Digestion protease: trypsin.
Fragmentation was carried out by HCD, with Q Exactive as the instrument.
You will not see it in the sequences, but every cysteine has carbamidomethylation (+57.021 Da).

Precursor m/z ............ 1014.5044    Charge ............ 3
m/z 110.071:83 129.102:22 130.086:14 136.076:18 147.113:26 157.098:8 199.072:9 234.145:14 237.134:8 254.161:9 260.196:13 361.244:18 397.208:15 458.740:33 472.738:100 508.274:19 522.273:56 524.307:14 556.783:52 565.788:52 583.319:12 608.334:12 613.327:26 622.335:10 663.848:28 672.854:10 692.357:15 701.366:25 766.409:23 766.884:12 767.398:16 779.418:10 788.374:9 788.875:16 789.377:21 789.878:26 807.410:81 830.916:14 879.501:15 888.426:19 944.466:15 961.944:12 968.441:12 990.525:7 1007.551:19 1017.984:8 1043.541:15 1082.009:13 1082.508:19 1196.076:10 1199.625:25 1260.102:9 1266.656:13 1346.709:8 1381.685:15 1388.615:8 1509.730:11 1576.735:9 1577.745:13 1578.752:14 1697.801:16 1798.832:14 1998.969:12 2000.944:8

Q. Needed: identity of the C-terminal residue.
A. K, that is, lysine.

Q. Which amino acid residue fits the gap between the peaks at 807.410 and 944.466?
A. Gap 137.056: histidine (H), residue mass 137.059.

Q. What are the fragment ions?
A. 147.113 = y1; 260.196 = y2; 361.244 = y3; 524.307 = y4; 766.409 = y6; 879.501 = y7; 1007.551 = y8; 1266.656 = y10; 1381.685 = y11; 1509.730 = y12; 1697.801 = y14; 1798.832 = y15; 1998.969 = y17; 254.161 = b2; 583.319 = b5; 807.410 = b7; 944.466 = b8; 472.738 = b8^2; 1043.541 = b9; 522.273 = b9^2; 565.788 = b10^2; 622.335 = b11^2; 672.854 = b12^2; 701.366 = b13^2; 766.884 = b14^2; 830.916 = b15^2; 888.426 = b16^2; 968.441 = b17^2; 1017.984 = b18^2; 1082.009 = b19^2; 129.102 = y1-H2O; 130.086 = y1-NH3; 990.525 = y8-NH3; 237.134 = b2-NH3; 556.783 = b10-H2O^2; 613.327 = b11-H2O^2; 663.848 = b12-H2O^2; 692.357 = b13-H2O^2; 779.418 = a7; 110.071 = imm H; 136.076 = imm Y; 1082.508 = b19^2 isotope

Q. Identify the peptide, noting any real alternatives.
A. RPTVESHHVSITGMQDCVQLNQYTLK (99%)

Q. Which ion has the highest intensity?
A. The peak at m/z 472.738 is b8^2: the first 8 residues (RPTVESHH), charge 2+.

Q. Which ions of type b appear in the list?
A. b2, b5, b7, b8, b9, b10, b11, b12, b13, b14, b15, b16, b17, b18 and b19.